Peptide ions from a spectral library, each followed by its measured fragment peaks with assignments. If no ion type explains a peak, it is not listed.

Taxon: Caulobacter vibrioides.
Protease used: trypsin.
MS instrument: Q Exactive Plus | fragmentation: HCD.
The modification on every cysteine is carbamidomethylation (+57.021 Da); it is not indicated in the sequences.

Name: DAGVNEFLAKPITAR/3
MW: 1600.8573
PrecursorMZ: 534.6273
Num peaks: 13
120.081 18 F immonium
159.077 100 a2
175.119 15 y1
187.071 37 b2
244.091 55 b3
330.181 13 y3-NH3
557.340 63 y5
630.356 28 y11++
685.435 24 y6
708.404 22 y13++
756.475 37 y7
869.551 30 y8
1016.624 18 y9
Estimated confidence: firm, 99%

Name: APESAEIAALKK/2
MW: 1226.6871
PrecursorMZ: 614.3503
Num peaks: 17
86.097 39 L/I immonium
102.055 9 E immonium
129.102 100 y1-H2O
141.102 49 a2
147.113 26 y1
169.097 58 b2
199.108 25 internal-PE-CO
227.103 41 internal-PE
242.185 9 internal-LK
275.207 16 y2
298.140 29 b3
530.367 13 y5
578.834 68 y11++
643.443 16 y6
772.493 11 y7
930.559 43 y9
1059.598 38 y10
Estimated confidence: firm, 99%

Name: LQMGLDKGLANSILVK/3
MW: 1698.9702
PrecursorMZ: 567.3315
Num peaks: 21
129.102 68 y1-H2O
130.086 36 y1-NH3
147.113 45 y1
189.069 6 internal-MG
214.156 6 a2
225.124 38 b2-NH3
242.149 100 b2
244.129 21 internal-DK
246.180 40 y2
286.141 7 internal-GLD
359.267 20 y3
417.179 6 internal-MGLD
521.833 9 y10++
579.348 7 y11++
664.399 8 y13++
664.897 13 y13++ iso1
673.427 8 y6
729.923 50 y14++
744.463 10 y7
785.442 7 y15-NH3++
914.568 34 y9
Estimated confidence: firm, 99%

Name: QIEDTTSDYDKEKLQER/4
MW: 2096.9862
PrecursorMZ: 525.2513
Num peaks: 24
74.061 93 T immonium
84.045 58 E-H2O immonium
84.081 25 K-NH3 immonium
86.097 84 L/I immonium
88.040 11 D immonium
101.071 10 a1
102.055 50 E immonium
136.076 48 Y immonium
175.119 100 y1
214.155 29 a2
224.139 15 b2-H2O
225.123 12 b2-NH3
304.162 10 y2
353.182 12 b3-H2O
432.219 19 y3
465.771 20 y7++
468.208 18 b4-H2O
523.287 16 y8++
545.306 28 y4
604.817 23 y9++
662.332 18 y10++
673.400 27 y5
705.847 31 y11++
802.442 26 y6
Estimated confidence: good, 90%

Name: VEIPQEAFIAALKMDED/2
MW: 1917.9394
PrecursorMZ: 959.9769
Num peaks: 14
201.123 31 a2
226.119 41 internal-PQ
229.118 100 b2
355.161 42 internal-PQE
426.201 27 internal-PQEA
573.267 27 internal-PQEAF
637.252 29 y5
750.327 9 y6
789.382 11 y14++
821.367 14 y7
892.408 29 y8
1152.570 10 y10
1223.605 11 y11
1577.754 32 y14
Estimated confidence: firm, 99%